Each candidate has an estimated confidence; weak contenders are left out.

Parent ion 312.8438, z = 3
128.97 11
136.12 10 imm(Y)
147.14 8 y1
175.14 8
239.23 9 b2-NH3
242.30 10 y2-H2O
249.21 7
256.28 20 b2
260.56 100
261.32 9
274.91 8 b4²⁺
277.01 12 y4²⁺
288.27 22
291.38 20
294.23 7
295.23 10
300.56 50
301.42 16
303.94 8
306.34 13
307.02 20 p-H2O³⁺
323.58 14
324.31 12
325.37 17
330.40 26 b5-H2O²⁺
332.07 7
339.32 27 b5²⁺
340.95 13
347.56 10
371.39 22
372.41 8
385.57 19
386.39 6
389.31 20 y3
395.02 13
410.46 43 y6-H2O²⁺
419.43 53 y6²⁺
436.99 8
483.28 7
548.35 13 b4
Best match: VREYELK, 99%
Formula: C42H69N11O13 | Theoretical neutral mass: 935.5076 Da | Precursor error: +2.1 ppm | Cleavages seen: 6 of 6 | Measured neutral mass: 935.510 Da | Residues the ladder does not order: none

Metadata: The sample was obtained from Magallana gigas. Digestion was done with trypsin. Fragmentation used: CID. The fragment scans are low resolution (about ±0.5 m/z).